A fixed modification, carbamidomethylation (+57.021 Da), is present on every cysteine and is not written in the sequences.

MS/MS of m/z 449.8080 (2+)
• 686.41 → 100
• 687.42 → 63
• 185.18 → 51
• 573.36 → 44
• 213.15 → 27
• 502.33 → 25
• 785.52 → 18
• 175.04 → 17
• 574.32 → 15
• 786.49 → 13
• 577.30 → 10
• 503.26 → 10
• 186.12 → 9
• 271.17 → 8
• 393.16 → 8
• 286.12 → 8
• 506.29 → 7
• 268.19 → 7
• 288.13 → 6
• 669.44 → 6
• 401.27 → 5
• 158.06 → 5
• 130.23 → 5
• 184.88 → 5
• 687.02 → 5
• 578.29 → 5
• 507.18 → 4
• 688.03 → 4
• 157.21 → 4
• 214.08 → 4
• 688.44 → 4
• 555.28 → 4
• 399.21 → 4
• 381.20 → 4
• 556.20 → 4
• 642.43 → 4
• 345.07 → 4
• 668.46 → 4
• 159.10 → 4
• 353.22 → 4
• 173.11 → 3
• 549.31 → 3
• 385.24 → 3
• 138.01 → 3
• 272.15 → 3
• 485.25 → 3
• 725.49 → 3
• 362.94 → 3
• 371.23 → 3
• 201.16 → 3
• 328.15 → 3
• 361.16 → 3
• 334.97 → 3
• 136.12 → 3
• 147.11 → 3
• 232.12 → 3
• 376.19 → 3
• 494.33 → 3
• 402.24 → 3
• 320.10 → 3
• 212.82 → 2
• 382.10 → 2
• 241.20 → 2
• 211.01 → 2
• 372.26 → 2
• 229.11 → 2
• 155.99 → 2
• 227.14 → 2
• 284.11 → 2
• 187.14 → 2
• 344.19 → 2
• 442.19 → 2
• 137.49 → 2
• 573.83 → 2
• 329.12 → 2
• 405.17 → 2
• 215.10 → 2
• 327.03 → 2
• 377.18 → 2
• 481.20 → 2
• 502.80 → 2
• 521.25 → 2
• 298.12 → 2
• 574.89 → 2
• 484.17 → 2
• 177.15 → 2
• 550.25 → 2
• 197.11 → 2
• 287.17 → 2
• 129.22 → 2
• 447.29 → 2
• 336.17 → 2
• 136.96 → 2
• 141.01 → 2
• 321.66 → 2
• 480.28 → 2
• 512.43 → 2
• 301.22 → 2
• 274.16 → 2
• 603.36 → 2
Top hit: IVLATILR, probability 99%
Formula: C42H79N11O10
Precursor mass error: +0.3 ppm
Explained intensity: 47%
Source protein: Cytochrome P450 (Tery_0181, Q11A02)
Taxon: Trichodesmium erythraeum
Precursor neutral mass: 897.601 Da
Order not fixed by the main ion series: none
Marked peaks: y_6 686.41, a_2 185.18, y_5 573.36, b_2 213.15, y_4 502.33, y_7 785.52, y_1 175.04, y_2-NH3 271.17, y_2 288.13, y_6-NH3 669.44, y_3 401.27, y_1-NH3 158.06, y_6-H2O 668.46, y_4-NH3 485.25

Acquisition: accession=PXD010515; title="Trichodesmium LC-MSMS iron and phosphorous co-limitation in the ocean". The sample originates from Trichodesmium erythraeum IMS101. Sample conditions: strain: IMS101. Peptides were generated by digestion with trypsin. Spectrometer: Orbitrap Fusion. Fragments were measured at unit resolution, so match them within 0.5 m/z.